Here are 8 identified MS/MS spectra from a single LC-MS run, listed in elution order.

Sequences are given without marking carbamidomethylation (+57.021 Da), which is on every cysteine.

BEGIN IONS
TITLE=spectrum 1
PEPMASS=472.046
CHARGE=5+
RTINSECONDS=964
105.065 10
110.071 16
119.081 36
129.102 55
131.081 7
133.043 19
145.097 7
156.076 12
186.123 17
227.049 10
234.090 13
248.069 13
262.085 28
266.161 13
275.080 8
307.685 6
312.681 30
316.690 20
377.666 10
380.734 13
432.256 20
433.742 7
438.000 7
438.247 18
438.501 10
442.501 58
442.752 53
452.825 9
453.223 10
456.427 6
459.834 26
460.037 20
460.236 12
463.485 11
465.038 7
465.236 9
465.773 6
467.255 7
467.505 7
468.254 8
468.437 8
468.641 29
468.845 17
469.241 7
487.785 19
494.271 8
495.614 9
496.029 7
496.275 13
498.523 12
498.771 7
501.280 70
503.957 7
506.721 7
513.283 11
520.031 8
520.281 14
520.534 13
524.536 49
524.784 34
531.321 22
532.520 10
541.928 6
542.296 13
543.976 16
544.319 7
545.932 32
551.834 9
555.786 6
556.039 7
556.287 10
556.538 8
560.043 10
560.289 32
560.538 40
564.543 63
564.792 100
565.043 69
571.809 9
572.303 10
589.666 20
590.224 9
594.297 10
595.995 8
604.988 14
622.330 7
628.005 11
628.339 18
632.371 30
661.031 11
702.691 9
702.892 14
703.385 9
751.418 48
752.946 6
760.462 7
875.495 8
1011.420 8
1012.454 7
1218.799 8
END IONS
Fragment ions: y_3 +ERK (432.256), y_4 +V (531.321), y_4(2+) (266.161), y_5 +T (632.371), y_5(2+) (316.690), y_6 +K (760.462), y_6(2+) (380.734), y_7 +D (875.495), y_7(2+) (438.247), y_8(2+) +V (487.785), y_9(2+) +K (551.834), y_12(2+) +SNT (702.892), y_13(2+) +P (751.418), y_13(3+) (501.280), y_14(3+) +K (543.976), y_15(3+) +H (589.666), y_16(3+) +D (628.005), y_17(3+) +V (661.031), b_2 +TC (262.085), b_5 +NVD (590.224), y_1-H2O (129.102), y_5-H2O(2+) (307.685), a_2 (234.090), parent-H2O(5+) (468.437), parent-NH3(5+) (468.641), imm H (110.071), imm C(cam) (133.043), parent-NH3(5+)+i (468.845), y_16(3+)+i (628.339)
ID: TCNVDHKPSNTKVDKTVERK, 99%
Protein's organism: Homo sapiens | Measured neutral mass: 2355.194 Da

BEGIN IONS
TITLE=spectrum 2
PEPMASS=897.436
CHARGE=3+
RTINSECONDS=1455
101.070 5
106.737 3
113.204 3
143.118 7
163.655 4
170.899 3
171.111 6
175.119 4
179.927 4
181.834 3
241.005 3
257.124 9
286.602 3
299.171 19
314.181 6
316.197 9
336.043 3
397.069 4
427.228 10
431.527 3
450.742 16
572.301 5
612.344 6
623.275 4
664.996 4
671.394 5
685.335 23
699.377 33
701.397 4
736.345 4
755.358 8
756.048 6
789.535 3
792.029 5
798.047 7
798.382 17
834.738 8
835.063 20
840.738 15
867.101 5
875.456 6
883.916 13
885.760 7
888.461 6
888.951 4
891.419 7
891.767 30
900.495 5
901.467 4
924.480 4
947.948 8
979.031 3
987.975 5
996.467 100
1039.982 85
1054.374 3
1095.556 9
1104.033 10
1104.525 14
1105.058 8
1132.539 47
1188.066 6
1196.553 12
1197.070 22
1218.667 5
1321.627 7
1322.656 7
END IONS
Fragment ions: y_1 +R (175.119), y_8 (900.495), y_8(2+) (450.742), y_12(2+) (685.335), y_14(2+) +PE (798.382), y_16(2+) +GN (883.916), y_18(2+) +GA (947.948), y_19(2+) +P (996.467), y_20(2+) +S (1039.982), y_21(2+) +K (1104.033), y_22(2+) +G (1132.539), y_23(2+) +Q (1196.553), y_23(3+) (798.047), y_24(3+) +Q (840.738), b_2 +GL (171.111), b_3 +Q (299.171), b_4 +Q (427.228), b_6 +GK (612.344), b_7 +S (699.377), b_10 +PGA (924.480), b_12 +GN (1095.556), b_14 +PE (1321.627), y_23-NH3(2+) (1188.066), a_2 (143.118), parent-H2O(3+) (891.419), parent-NH3(3+) (891.767), internal QQ (257.124), internal QGK (314.181), imm Q (101.070)
ID: GLQQGKSPGAGNPEPEQDCAARAPVR, 90%
Protein's organism: Homo sapiens | Measured neutral mass: 2689.286 Da

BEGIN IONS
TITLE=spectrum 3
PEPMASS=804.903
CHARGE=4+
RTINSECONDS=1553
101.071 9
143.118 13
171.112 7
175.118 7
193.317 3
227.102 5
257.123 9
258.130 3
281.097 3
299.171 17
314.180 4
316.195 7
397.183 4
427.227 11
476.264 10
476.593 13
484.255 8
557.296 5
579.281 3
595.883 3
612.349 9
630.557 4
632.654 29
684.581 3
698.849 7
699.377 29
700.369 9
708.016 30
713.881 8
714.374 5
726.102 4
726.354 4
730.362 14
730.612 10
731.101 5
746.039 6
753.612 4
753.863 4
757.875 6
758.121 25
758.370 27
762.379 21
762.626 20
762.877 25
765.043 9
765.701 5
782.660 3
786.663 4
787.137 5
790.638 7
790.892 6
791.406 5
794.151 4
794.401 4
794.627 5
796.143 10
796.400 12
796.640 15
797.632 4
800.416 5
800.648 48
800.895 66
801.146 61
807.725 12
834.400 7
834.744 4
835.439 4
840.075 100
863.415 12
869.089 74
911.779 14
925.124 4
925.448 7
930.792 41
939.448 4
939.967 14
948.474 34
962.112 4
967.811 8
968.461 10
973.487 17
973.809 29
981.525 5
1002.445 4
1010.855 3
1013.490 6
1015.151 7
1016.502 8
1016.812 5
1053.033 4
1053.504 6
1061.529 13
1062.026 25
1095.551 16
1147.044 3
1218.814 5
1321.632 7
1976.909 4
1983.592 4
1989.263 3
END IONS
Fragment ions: y_1 +R (175.118), y_13(2+) (713.881), y_13(3+) (476.264), y_15(2+) +QD (835.439), y_15(3+) (557.296), y_17(2+) +PE (948.474), y_17(3+) (632.654), y_19(2+) +PE (1061.529), y_19(3+) (708.016), y_20(3+) +N (746.039), y_21(2+) +G (1147.044), y_21(3+) (765.043), y_23(3+) +GA (807.725), y_24(3+) +P (840.075), y_25(3+) +S (869.089), y_26(3+) +K (911.779), y_27(3+) +G (930.792), y_28(3+) +Q (973.487), y_28(4+) (730.362), y_29(4+) +Q (762.379), b_2 +GL (171.112), b_3 +Q (299.171), b_4 +Q (427.227), b_5 +G (484.255), b_6 +K (612.349), b_7 +S (699.377), b_11 (981.525), b_12 +N (1095.551), b_14 +PE (1321.632), y_14-NH3(2+) (762.877), y_17-NH3(2+) (939.967), y_19-NH3(2+) (1053.033), b_20-H2O(2+) (1002.445), a_2 (143.118), parent-H2O(4+) (800.416), parent-NH3(4+) (800.648), internal PE (227.102), internal QQ (257.123), internal QGK (314.180), internal PGAGN (397.183), imm Q (101.071), y_13(3+)+i (476.593), y_28(4+)+i (730.612), y_29(4+)+i (762.626), parent-NH3(4+)+i (800.895), parent-NH3(4+)+2i (801.146), y_19(2+)+i (1062.026)
ID: GLQQGKSPGAGNPEPEQDCAARAPVRAEAVR, 90%
Protein's organism: Homo sapiens | Measured neutral mass: 3215.583 Da

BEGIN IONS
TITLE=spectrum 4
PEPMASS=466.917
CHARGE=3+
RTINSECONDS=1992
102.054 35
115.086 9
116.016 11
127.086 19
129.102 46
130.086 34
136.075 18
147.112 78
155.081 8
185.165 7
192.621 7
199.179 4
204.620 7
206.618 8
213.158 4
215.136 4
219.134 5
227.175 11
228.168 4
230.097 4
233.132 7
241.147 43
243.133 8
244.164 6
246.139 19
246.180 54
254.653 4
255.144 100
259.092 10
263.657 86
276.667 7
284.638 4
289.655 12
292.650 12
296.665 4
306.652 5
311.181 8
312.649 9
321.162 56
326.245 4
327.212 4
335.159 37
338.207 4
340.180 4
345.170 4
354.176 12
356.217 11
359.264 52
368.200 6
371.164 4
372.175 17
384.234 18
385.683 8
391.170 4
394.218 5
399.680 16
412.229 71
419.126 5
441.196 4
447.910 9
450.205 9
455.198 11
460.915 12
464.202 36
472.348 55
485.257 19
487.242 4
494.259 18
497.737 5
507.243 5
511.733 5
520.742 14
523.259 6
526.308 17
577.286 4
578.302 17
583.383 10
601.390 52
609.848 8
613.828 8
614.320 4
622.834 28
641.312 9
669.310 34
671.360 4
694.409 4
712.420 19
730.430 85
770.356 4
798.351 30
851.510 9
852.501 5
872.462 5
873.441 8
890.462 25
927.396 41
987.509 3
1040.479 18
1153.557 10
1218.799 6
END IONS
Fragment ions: y_1 +K (147.112), y_2 +V (246.180), y_3 +L (359.264), y_4 +I (472.348), y_5 +E (601.390), y_6 +E (730.430), y_7 +C (890.462), y_8 +P (987.509), y_8(2+) (494.259), y_10(2+) +RT (622.834), y_11(2+) +P (671.360), y_11(3+) (447.910), b_2 +GP (155.081), b_3 +R (311.181), b_4 +T (412.229), b_4(2+) (206.618), b_5(2+) +P (255.144), b_6 +C (669.310), b_6(2+) (335.159), b_7 +E (798.351), b_7(2+) (399.680), b_8 +E (927.396), b_8(2+) (464.202), b_9 +I (1040.479), b_9(2+) (520.742), b_10 +L (1153.557), b_10(2+) (577.286), y_1-H2O (129.102), y_1-NH3 (130.086), y_2-H2O (228.168), y_5-H2O (583.383), y_6-H2O (712.420), y_7-NH3 (873.441), y_8-H2O(2+) (485.257), y_10-H2O(2+) (613.828), y_10-NH3(2+) (614.320), b_4-H2O (394.218), b_5-H2O(2+) (246.139), b_7-NH3(2+) (391.170), b_8-H2O(2+) (455.198), b_9-H2O(2+) (511.733), a_2 (127.086), a_4 (384.234), a_6 (641.312), a_7 (770.356), parent-H2O(3+) (460.915), internal LV-CO (185.165), internal IL-CO (199.179), internal LV (213.158), internal EI-CO (215.136), internal IL (227.175), internal EI (243.133), internal EE (259.092), internal ILV (326.245), internal EIL-H2O (338.207), internal EIL (356.217), internal EEI (372.175), imm E (102.054)
ID: GPRTPCEEILVK, 99%
Protein's organism: Homo sapiens | Measured neutral mass: 1397.729 Da

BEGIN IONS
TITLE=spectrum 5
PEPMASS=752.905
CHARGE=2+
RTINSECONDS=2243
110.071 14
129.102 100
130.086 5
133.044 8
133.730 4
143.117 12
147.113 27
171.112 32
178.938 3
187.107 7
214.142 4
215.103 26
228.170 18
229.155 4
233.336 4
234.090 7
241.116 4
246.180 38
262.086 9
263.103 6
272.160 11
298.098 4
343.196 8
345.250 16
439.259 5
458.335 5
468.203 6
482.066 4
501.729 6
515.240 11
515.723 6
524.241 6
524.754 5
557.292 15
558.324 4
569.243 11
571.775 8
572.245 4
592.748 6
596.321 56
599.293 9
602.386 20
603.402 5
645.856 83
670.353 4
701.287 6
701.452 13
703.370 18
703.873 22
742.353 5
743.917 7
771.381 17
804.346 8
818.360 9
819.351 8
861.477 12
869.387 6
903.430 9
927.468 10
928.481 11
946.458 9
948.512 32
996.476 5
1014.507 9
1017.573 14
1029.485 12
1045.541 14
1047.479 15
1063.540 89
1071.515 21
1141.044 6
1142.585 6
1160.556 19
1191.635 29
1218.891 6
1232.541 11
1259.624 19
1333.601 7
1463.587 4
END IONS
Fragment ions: y_1 +K (147.113), y_2 +V (246.180), y_3 +V (345.250), y_4 +L (458.335), y_6 +GS (602.386), y_7 +V (701.452), y_8 +C (861.477), y_9 +S (948.512), y_10 +D (1063.540), y_11 +K (1191.635), y_11(2+) (596.321), y_12(2+) +V (645.856), y_13(2+) +D (703.370), b_2 +VD (215.103), b_5 +VKD (557.292), b_7 +SC (804.346), b_8 +V (903.430), b_10 +GS (1047.479), b_10(2+) (524.241), b_11 +L (1160.556), b_12 +V (1259.624), y_1-H2O (129.102), y_1-NH3 (130.086), y_2-H2O (228.170), y_2-NH3 (229.155), y_10-H2O (1045.541), b_10-H2O(2+) (515.240), b_10-NH3(2+) (515.723), b_11-H2O(2+) (571.775), a_2 (187.107), internal DVK (343.196), imm C(cam) (133.044), y_13(2+)+i (703.873)
ID: VDVKDSCVGSLVVK, 99%
Protein's organism: Homo sapiens | Measured neutral mass: 1503.795 Da

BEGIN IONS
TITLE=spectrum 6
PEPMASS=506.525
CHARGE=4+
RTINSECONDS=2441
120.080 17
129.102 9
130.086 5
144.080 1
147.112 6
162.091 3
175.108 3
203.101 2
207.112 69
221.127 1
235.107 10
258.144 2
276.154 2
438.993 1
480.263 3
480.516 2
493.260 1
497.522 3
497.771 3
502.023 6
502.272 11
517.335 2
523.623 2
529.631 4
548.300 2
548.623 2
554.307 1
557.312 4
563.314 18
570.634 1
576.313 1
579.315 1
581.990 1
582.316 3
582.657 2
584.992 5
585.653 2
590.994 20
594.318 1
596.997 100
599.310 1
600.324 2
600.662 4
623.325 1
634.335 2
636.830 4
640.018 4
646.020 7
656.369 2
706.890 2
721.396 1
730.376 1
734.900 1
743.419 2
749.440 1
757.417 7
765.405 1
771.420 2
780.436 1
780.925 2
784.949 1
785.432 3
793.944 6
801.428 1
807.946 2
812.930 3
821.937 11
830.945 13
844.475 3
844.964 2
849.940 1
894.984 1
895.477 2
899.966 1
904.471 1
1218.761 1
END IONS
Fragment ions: y_1 +K (147.112), y_2 +E (276.154), y_4 +IK (517.335), y_12(2+) (743.419), y_13(2+) +T (793.944), y_13(3+) (529.631), y_14(2+) +T (844.475), y_14(3+) (563.314), y_15(2+) +T (894.984), y_15(3+) (596.997), y_16(3+) +F (646.020), b_2 +SF (235.107), y_1-H2O (129.102), y_1-NH3 (130.086), y_2-H2O (258.144), y_12-NH3(2+) (734.900), y_13-NH3(2+) (785.432), a_2 (207.112), parent-H2O(4+) (502.023), parent-NH3(4+) (502.272), internal TT-CO (175.108), internal TT (203.101), imm F (120.080)
ID: SFTTTAEREIVRDIKEK, 99%
Measured neutral mass: 2022.071 Da

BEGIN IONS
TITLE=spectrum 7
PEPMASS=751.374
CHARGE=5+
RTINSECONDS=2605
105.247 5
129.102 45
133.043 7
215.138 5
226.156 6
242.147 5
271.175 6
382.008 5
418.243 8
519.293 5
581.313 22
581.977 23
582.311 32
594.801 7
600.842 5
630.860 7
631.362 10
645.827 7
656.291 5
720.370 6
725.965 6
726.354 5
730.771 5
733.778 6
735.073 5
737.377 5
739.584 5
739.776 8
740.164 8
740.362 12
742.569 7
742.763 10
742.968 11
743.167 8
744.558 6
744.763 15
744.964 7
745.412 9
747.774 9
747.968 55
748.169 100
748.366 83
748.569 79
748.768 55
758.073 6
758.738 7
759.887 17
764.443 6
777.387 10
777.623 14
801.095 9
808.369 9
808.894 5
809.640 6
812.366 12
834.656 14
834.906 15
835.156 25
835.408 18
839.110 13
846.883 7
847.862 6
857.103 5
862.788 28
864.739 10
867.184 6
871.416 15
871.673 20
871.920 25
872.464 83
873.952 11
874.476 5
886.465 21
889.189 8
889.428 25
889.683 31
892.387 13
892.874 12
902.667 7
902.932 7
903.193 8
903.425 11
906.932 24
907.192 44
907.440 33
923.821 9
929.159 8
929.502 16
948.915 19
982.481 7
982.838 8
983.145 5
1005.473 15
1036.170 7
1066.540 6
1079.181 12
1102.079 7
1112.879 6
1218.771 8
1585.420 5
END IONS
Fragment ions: y_11(2+) (581.313), y_12(2+) +E (645.827), y_14(2+) +LD (759.887), y_16(2+) +PK (872.464), y_16(3+) (581.977), y_21(3+) (758.073), y_23(3+) +DK (839.110), y_24(3+) +A (862.788), y_25(3+) +A (886.465), y_26(3+) +Q (929.159), y_27(3+) +C (982.481), b_3 +KAA (271.175), b_4 +F (418.243), b_5 +T (519.293), b_7 +EC (808.369), b_15(2+) (812.366), b_16(2+) +C (892.387), b_17(2+) +L (948.915), b_18(2+) +L (1005.473), b_23(3+) (864.739), y_1-H2O (129.102), parent-H2O(5+) (747.774), parent-NH3(5+) (747.968), imm C(cam) (133.043), y_16(3+)+i (582.311), parent-NH3(5+)+i (748.169), parent-NH3(5+)+2i (748.366), parent-NH3(5+)+3i (748.569)
ID: KAAFTECCQAADKAACLLPKLDELRDEGKASSAK, 90%
Protein's organism: Homo sapiens | Measured neutral mass: 3751.834 Da

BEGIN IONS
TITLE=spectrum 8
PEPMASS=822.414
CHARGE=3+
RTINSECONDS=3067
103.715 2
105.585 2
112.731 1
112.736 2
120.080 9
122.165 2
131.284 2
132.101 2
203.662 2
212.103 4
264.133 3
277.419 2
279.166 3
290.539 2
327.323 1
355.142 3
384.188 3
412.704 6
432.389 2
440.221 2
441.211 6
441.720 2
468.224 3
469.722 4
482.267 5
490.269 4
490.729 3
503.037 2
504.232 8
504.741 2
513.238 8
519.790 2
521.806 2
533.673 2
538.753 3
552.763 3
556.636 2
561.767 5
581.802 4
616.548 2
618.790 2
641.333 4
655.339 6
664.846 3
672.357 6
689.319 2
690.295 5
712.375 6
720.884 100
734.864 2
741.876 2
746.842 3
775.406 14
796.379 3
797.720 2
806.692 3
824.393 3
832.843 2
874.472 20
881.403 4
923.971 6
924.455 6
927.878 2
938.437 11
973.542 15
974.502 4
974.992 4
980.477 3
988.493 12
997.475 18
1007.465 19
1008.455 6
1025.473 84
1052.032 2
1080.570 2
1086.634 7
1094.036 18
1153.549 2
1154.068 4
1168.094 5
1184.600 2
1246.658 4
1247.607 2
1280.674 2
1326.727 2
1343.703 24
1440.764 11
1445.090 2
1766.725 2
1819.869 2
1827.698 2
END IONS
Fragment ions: y_1 +L (132.101), y_2 +F (279.166), y_4 +PN (490.269), y_6 +RE (775.406), y_7 +V (874.472), y_8 +V (973.542), y_9 +L (1086.634), y_10 +C (1246.658), y_11 +P (1343.703), y_11(2+) (672.357), y_12 +P (1440.764), y_12(2+) (720.884), b_4 (482.267), b_9(2+) (384.188), b_10 +G (824.393), b_10(2+) (412.704), b_11 +G (881.403), b_11(2+) (441.211), b_12 +G (938.437), b_12(2+) (469.722), b_13 +S (1025.473), b_13(2+) (513.238), b_14(2+) +P (561.767), b_16(2+) +PC (690.295), b_17(2+) +L (746.842), b_18(2+) +V (796.379), b_20(2+) +VR (923.971), b_21(2+) +E (988.493), b_23(2+) +PN (1094.036), y_12-NH3(2+) (712.375), b_13-H2O (1007.465), b_13-NH3 (1008.455), b_13-H2O(2+) (504.232), b_14-H2O(2+) (552.763), a_13 (997.475), internal PN (212.103), internal PPC (355.142), internal PPCL (468.224), imm F (120.080)
ID: RPLDGGGGGGGGSPPCLVVREPNFL, 99%
Protein's organism: Homo sapiens | Measured neutral mass: 2464.220 Da

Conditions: Sample origin: Homo sapiens. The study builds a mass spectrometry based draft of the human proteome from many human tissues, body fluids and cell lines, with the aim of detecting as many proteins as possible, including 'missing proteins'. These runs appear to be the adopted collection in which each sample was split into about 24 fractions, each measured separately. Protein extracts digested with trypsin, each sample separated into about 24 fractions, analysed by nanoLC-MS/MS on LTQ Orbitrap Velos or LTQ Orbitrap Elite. Fragmentation was done with HCD.